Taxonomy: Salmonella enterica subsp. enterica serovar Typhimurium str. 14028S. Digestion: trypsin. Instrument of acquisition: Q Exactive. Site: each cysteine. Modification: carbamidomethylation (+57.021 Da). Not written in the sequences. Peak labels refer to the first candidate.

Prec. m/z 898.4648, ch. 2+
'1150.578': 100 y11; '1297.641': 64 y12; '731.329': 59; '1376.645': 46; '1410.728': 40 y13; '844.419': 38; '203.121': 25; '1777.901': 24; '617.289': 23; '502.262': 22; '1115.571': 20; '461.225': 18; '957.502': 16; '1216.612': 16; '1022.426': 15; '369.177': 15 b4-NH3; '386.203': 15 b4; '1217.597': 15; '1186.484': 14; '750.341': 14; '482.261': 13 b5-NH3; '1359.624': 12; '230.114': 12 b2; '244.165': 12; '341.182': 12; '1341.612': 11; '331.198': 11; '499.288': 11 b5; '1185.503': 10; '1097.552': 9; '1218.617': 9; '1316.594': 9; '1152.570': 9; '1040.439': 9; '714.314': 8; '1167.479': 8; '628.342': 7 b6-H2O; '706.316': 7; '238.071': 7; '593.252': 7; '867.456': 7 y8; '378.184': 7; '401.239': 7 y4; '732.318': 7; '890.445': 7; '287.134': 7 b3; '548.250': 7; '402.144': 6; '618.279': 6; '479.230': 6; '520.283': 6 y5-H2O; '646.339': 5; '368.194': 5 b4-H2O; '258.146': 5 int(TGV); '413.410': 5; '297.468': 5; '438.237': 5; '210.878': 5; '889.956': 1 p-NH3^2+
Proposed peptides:
1) QTGVIFPADDLTHPLTA - 0.90
Mods: none | Formula: C81H126N20O26 | Bonds covered: 7 of 16 | Order not shown by the fragments: Q1-T2, P7-D9, D10-H13, P14-A17